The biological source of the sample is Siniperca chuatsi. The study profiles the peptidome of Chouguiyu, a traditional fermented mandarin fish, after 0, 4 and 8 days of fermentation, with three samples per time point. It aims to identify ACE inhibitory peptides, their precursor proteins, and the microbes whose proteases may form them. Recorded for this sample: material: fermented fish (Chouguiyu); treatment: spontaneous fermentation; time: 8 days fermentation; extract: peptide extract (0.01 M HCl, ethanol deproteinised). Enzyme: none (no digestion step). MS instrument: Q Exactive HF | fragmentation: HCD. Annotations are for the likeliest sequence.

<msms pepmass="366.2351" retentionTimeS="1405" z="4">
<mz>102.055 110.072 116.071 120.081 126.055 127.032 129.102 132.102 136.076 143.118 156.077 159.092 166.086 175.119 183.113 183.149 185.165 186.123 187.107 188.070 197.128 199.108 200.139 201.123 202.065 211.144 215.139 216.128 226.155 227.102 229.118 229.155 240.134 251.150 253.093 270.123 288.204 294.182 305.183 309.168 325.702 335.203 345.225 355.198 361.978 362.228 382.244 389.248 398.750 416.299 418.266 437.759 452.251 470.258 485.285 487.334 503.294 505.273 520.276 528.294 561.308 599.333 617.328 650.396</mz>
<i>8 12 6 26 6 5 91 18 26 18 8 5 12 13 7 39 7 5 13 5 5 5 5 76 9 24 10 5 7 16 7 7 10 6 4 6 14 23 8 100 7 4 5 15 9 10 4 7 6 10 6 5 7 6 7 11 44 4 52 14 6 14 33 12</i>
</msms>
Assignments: 102.06 imm E, 136.08 imm Y, 175.12 y1, 200.14 y3-NH3++, 211.14 b2-NH3, 288.20 y2, 325.70 y5++, 361.98 precursor-NH3++++, 362.23 precursor-NH3++++ 13C, 382.24 y6++, 416.30 y3, 437.76 y7-H2O++, 487.33 y4, 650.40 y5
Best hit: KVLTKEIYAKLR
Reliability: 90%
Modifications: none; Chemical formula: C68H120N18O17; Precursor error: +2.3 ppm; Share of listed intensity explained: 16%; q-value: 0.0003; From protein: creatine kinase (C7ASM1); Neutral mass: 1460.911 Da